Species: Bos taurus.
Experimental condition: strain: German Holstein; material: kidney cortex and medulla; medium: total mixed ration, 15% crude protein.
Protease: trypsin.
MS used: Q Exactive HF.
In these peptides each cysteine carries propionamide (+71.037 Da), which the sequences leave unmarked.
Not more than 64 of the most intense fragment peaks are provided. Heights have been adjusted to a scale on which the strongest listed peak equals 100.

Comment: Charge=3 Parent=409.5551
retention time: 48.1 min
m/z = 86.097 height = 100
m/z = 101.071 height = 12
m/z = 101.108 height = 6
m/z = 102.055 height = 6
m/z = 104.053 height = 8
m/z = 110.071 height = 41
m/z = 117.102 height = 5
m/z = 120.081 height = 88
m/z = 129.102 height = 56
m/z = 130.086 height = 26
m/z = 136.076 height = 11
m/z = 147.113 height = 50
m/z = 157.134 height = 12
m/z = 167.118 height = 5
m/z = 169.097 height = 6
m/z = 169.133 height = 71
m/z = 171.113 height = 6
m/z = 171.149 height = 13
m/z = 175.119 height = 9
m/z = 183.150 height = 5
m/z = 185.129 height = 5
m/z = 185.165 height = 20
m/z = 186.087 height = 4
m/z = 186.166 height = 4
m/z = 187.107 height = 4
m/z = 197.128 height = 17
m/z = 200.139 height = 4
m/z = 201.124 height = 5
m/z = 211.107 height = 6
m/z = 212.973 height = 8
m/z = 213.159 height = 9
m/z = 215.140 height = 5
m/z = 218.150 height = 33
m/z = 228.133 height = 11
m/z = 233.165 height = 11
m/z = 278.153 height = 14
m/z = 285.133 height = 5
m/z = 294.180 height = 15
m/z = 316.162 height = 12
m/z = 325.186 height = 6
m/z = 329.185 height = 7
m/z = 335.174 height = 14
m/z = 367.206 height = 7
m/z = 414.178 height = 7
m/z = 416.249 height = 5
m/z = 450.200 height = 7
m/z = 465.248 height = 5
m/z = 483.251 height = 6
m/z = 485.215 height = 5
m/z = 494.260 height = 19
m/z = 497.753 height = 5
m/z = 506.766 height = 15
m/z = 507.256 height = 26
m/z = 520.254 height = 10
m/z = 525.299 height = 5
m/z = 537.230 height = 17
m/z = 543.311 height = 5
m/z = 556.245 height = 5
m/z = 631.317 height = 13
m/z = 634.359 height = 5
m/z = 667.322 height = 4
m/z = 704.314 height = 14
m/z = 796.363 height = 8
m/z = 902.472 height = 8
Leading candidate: PVQGTIHFEAK
Est. probability: 0.99
Modifications: none; Mass error: -1.7 ppm; Neutral mass: 1225.643 Da; Specificity: one end was not made by the enzyme
Interpreted peaks: 86.097 (L/I immonium), 101.071 (Q immonium), 101.108 (K immonium), 102.055 (E immonium), 110.071 (H immonium), 120.081 (F immonium), 129.102 (y1-H2O), 130.086 (y1-NH3), 147.113 (y1), 169.133 (a2), 186.087 (QG internal), 197.128 (b2), 200.139 (y2-H2O), 201.124 (y2-NH3), 215.140 (TI internal), 218.150 (y2), 228.133 (VQ internal), 285.133 (HF internal), 316.162 (y5++), 325.186 (b3), 329.185 (y3-H2O), 367.206 (b7++), 414.178 (HFE internal), 465.248 (b5-H2O), 483.251 (b5), 485.215 (HFEA internal), 494.260 (y4), 506.766 (y9-H2O++), 507.256 (y9-NH3++), 631.317 (y5), 902.472 (y8)